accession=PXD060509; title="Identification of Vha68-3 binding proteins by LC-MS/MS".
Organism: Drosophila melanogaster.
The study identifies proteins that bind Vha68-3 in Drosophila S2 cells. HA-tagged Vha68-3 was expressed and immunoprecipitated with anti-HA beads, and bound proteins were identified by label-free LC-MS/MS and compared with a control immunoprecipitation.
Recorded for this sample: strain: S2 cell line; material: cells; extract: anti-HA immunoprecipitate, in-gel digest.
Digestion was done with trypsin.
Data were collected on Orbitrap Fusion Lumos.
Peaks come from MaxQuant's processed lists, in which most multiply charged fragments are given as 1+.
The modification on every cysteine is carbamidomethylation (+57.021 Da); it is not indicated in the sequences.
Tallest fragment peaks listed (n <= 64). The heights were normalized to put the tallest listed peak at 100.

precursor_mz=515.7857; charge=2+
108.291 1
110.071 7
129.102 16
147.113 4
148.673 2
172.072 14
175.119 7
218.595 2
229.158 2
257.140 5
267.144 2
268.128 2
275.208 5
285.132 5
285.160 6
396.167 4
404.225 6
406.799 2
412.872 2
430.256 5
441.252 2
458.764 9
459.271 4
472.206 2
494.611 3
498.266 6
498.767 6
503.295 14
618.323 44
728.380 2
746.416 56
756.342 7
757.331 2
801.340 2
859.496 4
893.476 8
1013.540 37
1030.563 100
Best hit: NGLKDVQTR
Estimated confidence: very high, 99%
Modified residues: none; Formula: C42H75N15O15; Observed mass: 1029.557 Da; Order not fixed by the main ion series: Q7-T8
Labelled peaks:
m/z 172.072: b2
m/z 175.119: y1
m/z 267.144: b3-H2O
m/z 268.128: b3-NH3
m/z 285.160: b3
m/z 404.225: y3
m/z 430.256: y7^2+
m/z 458.764: y8^2+
m/z 503.295: y4
m/z 618.323: y5
m/z 746.416: y6
m/z 859.496: y7
m/z 1030.563: p